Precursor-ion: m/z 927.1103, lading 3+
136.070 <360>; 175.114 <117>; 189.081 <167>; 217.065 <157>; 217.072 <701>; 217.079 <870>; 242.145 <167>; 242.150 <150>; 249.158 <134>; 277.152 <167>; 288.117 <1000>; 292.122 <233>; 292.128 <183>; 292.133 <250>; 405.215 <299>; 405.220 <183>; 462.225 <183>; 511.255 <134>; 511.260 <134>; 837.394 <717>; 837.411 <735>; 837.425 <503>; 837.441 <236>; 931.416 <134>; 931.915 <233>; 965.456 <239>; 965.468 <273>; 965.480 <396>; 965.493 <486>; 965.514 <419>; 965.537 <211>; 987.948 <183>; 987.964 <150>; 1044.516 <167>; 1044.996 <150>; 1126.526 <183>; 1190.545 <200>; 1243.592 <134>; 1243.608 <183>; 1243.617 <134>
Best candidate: TDALGAYLLTSDADEYDKPFMTGER
Match confidence: highly likely, 90%
Mods: none | Matched intensity: 39% | Bond coverage: 8 of 24 | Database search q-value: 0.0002 | Residues the ladder does not order: T1-D2, L4-L8, T10-E15, Y16-D17, P19-M21, T22-R25
Peak labels:
136.070 <360> = n/a; 175.114 <117> = n/a; 189.081 <167> = n/a; 217.065 <157> = n/a; 217.072 <701> = n/a; 217.079 <870> = b2; 242.145 <167> = n/a; 242.150 <150> = int(ALG); 249.158 <134> = n/a; 277.152 <167> = n/a; 288.117 <1000> = b3; 292.122 <233> = n/a; 292.128 <183> = n/a; 292.133 <250> = n/a; 405.215 <299> = int(LGAY); 405.220 <183> = n/a; 462.225 <183> = y4; 511.255 <134> = b6-H2O; 511.260 <134> = n/a; 837.394 <717> = y7; 837.411 <735> = n/a; 837.425 <503> = n/a; 837.441 <236> = n/a; 931.416 <134> = y16^2+; 931.915 <233> = y16^2+ M+1; 965.456 <239> = n/a; 965.468 <273> = n/a; 965.480 <396> = n/a; 965.493 <486> = y8; 965.514 <419> = n/a; 965.537 <211> = n/a; 987.948 <183> = y17^2+; 987.964 <150> = n/a; 1044.516 <167> = n/a; 1044.996 <150> = n/a; 1126.526 <183> = n/a; 1190.545 <200> = n/a; 1243.592 <134> = y10; 1243.608 <183> = n/a; 1243.617 <134> = n/a

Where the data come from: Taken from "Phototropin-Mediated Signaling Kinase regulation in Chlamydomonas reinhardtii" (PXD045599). Species of origin: Chlamydomonas reinhardtii. Digestion of the proteins employed trypsin. Mass spectrometer used: TripleTOF 5600.